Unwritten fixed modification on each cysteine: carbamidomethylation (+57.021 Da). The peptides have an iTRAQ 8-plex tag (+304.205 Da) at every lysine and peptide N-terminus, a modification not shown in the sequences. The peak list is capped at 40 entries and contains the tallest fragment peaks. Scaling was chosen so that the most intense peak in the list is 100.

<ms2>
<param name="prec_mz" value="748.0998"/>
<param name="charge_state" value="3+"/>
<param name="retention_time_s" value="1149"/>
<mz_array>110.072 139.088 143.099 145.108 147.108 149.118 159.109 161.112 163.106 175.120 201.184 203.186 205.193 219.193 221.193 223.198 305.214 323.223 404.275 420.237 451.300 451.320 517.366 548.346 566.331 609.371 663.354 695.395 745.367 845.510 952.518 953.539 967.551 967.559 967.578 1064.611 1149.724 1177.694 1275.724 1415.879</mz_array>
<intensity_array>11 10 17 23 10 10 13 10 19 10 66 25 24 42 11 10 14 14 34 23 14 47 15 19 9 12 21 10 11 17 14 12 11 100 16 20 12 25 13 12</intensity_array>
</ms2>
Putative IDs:
* DKDPIISGIEDK - very high, 99%
PTMs: only the fixed ones
Theoretical neutral mass: 2241.2984 Da
Precursor mass error: -9.3 ppm
Share of listed intensity explained: 23%
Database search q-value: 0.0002
Measured neutral mass: 2241.278 Da
Identified fragments: [(967.559, "b3"), (1177.694, "b5"), (420.237, "b1"), (1064.611, "b4"), (952.518, "y6")]

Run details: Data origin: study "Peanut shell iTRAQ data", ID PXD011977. Species of origin: Arachis hypogaea. Sample conditions: run type: fraction series; material: shell; extract: high-pH reversed-phase peptide fraction; itraq channels: mixed treatment conditions. Digestion protease: trypsin. Mass spectrometer: TripleTOF 5600.